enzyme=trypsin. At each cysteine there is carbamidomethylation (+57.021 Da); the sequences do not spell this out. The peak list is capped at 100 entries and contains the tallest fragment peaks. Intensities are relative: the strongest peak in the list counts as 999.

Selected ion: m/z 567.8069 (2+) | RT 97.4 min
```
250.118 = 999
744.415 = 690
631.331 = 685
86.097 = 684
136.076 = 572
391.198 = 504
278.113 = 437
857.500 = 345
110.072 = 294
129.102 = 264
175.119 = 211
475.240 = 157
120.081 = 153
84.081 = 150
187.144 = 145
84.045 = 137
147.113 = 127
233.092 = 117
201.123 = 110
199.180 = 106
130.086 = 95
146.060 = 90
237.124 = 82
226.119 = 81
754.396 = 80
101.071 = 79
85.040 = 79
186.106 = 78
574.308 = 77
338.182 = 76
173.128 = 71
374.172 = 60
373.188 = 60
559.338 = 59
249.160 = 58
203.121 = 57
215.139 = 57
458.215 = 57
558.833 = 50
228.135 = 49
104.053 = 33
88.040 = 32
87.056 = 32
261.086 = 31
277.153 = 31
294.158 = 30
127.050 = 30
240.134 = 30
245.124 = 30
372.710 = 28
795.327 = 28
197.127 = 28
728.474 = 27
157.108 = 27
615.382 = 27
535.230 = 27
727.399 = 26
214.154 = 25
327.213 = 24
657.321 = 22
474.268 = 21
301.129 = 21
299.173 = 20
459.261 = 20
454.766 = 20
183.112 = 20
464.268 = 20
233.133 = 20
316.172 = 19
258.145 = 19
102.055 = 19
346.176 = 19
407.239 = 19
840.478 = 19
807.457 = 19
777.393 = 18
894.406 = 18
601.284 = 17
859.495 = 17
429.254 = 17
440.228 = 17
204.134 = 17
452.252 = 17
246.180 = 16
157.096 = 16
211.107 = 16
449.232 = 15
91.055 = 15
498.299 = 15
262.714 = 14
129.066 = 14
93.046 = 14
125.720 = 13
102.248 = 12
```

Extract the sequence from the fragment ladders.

The precursor ion (m/z 567.8069, charge 2+) has a neutral mass of 1133.599 Da.

With water plus a proton (19.018) as the starting point, the y ladder from the C-terminus reads:
y1 175.119: +156.101 = R
y2 338.182: +163.063 = Y
y3 475.240: +137.058 = H
y4 574.308: +99.068 = V
y5 631.331: +57.023 = G
y6 744.415: +113.084 = L/I
y7 857.500: +113.085 = L/I
From the end of the y ladder to the whole peptide (MH+): 277.11 = maybe N + Y; order not shown

b series | from N-terminus | start H+ (1.007):
b2 278.113: +277.106 = maybe N + Y; order not shown
b3 391.198: +113.085 = L/I

Sequence with mass gaps: <277.106>LLGVHYR. Any L could be I.

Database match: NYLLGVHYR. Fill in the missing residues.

NY accounts for the 277.106 gap (calc. 277.106).
The whole peptide comes to 1133.598 Da, against 1133.599 measured.

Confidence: confident, 99%
Assigned peaks: [(175.12, "y(1)"), (338.18, "y(2)"), (475.24, "y(3)"), (574.31, "y(4)"), (631.33, "y(5)"), (316.17, "y(5)^2"), (744.42, "y(6)"), (372.71, "y(6)^2"), (857.50, "y(7)"), (429.25, "y(7)^2"), (278.11, "b(2)"), (391.20, "b(3)"), (157.11, "y(1)-H2O"), (458.22, "y(3)-NH3"), (840.48, "y(7)-NH3"), (261.09, "b(2)-NH3"), (373.19, "b(3)-H2O"), (374.17, "b(3)-NH3"), (87.06, "a(1)"), (250.12, "a(2)"), (129.10, "GV-CO internal"), (157.10, "GV internal"), (249.16, "YL-CO internal"), (277.15, "YL internal"), (294.16, "GVH internal"), (301.13, "HY internal"), (407.24, "LGVH internal"), (86.10, "imm(L/I)"), (110.07, "imm(H)"), (136.08, "imm(Y)")]